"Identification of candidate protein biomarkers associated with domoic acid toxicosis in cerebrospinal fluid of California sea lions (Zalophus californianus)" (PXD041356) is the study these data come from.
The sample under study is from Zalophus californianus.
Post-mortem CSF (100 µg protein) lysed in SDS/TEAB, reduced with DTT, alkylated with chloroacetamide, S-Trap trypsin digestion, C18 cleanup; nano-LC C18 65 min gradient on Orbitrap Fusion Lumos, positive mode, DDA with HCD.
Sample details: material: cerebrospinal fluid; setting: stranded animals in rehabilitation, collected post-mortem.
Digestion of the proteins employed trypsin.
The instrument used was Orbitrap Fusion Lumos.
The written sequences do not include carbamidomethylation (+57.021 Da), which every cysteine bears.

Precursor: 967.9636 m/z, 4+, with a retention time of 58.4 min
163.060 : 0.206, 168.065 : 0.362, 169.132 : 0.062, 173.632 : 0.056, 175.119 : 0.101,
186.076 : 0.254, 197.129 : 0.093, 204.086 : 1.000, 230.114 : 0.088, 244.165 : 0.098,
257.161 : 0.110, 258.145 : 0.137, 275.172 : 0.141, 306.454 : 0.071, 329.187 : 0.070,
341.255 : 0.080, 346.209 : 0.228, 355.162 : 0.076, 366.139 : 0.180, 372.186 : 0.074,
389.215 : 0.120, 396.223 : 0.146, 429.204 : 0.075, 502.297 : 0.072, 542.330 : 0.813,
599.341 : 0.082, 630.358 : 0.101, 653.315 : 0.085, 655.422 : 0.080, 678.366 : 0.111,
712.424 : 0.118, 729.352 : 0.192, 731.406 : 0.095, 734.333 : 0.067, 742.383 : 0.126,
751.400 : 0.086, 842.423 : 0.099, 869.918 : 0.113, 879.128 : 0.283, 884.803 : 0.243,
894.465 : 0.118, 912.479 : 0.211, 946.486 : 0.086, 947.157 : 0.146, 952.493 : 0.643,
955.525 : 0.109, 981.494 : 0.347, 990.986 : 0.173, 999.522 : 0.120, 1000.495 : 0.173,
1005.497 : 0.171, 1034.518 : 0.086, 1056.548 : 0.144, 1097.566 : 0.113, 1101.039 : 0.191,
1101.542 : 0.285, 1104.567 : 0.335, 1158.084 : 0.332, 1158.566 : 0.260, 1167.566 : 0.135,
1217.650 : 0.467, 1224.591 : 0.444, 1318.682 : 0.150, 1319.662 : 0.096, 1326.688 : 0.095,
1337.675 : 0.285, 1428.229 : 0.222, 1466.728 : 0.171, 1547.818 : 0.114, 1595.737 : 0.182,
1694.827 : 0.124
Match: GSALREDIYVLHEN[Glycan:HexNAc2Hex5]GTLEIPVAQK - fairly high, 90%
PTMs: an N-glycan of composition HexNAc2Hex5 on N14
Formula: C163H266N34O73
Calculated mass: 3867.8147 Da
Error: +2.7 ppm
Explained intensity: 53%
Cleavages seen: 10 of 23
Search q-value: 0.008
Protein's organism: Zalophus californianus
Measured neutral mass: 3867.825 Da
Stretches of unproven order: G1-L4, R5-D7, I8-Y9, H12-E13, N14-E18, P20-V21, Q23-K24
Identified fragments: 275.172 y2, 346.209 y3, 542.330 y5, 655.422 y6, 329.187 b4, 729.352 b7, 1005.497 b9, 1104.567 b10, 1217.650 b11, 742.383 b13^2, 257.161 y2-H2O, 258.145 y2-NH3, 1337.675 b12-NH3, 1466.728 b13-NH3, 869.918 b16-NH3^2, 990.986 b18-NH3^2, 168.065 HexNAc-2H2O oxonium, 186.076 HexNAc-H2O oxonium, 204.086 HexNAc oxonium, 366.139 HexHexNAc oxonium, 884.803 Y0^3, 952.493 Y1^3, 1326.688 Y0^2, 1428.229 Y1^2, 169.132 internal PV-CO, 197.129 internal PV, 396.223 internal PVAQ